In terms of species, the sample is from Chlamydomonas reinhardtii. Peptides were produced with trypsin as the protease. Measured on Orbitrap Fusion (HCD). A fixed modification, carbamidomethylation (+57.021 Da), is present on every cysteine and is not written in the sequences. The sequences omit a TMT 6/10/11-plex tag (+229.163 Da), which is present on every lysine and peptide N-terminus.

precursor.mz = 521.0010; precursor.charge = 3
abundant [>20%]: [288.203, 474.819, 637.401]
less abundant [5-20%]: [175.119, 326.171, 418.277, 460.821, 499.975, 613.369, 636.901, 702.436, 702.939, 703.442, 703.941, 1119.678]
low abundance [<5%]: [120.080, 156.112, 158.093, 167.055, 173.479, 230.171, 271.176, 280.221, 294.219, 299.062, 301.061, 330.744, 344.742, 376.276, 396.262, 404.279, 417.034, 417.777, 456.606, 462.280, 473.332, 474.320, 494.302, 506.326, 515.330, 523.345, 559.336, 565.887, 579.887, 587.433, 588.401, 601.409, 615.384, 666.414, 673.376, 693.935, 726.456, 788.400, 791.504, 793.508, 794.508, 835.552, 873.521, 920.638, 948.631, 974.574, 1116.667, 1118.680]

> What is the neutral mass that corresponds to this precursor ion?
Neutral mass: 1559.981 Da; formula: (m/z − 1.00728) × 3.

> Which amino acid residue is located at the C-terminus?
Residue: arginine (R).

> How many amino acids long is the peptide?
Number of residues: 9.

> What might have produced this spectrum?
KTFLPLDLR
Chance of being right: 99%

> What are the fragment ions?
Imm-F (120.080); y1-NH3 (158.093); y1 (175.119); whole tag (230.171); y2-NH3 (271.176); y2 (288.203); b1++ (294.219); internal-PLD (326.171); b2++ (344.742); b3++ (418.277); b4++ (474.819); precursor-NH3+++ (515.330); b5++ (523.345); b6++ (579.887); b1 (587.433); y5 (613.369); b7++ (637.401); y6 (726.456); b3 (835.552); y7 (873.521); a4 (920.638); b4 (948.631); y8 (974.574)

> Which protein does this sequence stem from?
Uncharacterized protein (CHLRE_14g617900v5, A8HNX3), residues 83 to 91.

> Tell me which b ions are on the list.
b1, b2, b3, b4, b5, b6 and b7.

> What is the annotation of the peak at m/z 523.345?
The signal at m/z 523.345 corresponds to b5++, namely the first 5 residues (KTFLP), charge 2+.

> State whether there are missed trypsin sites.
1, after K1.